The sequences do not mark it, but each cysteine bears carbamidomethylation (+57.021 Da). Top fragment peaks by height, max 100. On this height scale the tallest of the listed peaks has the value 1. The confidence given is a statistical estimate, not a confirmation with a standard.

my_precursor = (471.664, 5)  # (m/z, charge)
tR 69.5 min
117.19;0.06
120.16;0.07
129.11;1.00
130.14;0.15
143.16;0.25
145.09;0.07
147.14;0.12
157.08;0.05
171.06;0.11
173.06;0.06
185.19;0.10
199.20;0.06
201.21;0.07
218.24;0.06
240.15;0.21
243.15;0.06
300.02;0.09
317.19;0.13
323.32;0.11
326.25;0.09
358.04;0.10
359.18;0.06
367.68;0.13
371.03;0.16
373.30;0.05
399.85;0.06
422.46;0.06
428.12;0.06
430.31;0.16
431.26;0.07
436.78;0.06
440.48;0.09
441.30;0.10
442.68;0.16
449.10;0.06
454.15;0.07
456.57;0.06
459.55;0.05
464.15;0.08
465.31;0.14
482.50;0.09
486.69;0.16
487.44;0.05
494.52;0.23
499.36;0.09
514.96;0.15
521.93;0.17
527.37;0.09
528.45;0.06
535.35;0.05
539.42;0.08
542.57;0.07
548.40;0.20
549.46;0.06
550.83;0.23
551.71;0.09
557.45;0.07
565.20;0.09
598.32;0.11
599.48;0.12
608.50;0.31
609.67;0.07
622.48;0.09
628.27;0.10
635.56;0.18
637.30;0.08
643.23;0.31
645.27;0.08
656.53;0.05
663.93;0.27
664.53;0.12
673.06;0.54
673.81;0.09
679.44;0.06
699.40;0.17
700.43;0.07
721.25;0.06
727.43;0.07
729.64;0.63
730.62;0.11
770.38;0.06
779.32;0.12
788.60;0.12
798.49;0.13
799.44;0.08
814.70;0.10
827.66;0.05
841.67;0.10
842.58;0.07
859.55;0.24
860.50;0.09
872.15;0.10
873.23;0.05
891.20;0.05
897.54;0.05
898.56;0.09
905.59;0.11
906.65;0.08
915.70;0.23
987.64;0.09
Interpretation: VAEKPSDAVIEDIKASLRDVAK, confident
Cleavages seen: 17 of 21
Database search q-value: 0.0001
Protein match: ATP synthase subunit delta (atpH, A9W2R4)
Neutral mass: 2353.284 Da
Residues whose order the peaks leave open: V1-A2, D12-I13, L17-D19
Explained peaks: 147.14 -> y1, 218.24 -> y2, 317.19 -> y3, 788.60 -> y7, 859.55 -> y8, 987.64 -> y9, 494.52 -> y9^2+, 608.50 -> y11^2+, 673.06 -> y12^2+, 729.64 -> y13^2+, 779.32 -> y14^2+, 814.70 -> y15^2+, 872.15 -> y16^2+, 915.70 -> y17^2+, 643.23 -> y18^3+, 171.06 -> b2, 300.02 -> b3, 428.12 -> b4, 727.43 -> b7, 798.49 -> b8, 897.54 -> b9, 827.66 -> b16^2+, 129.11 -> y1-H2O, 143.16 -> a2, 799.44 -> b8 isotope, 860.50 -> y8 isotope

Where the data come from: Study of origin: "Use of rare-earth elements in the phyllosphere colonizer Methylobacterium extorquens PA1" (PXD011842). Source species: Methylorubrum extorquens PA1. Sample details: strain: PA1; material: bacterial cells; setting: in planta (Arabidopsis thaliana phyllosphere). The proteins had been digested by trypsin. Instrument and fragmentation method: Orbitrap Fusion, HCD. Low-resolution MS/MS; allow 0.5 m/z on fragment masses.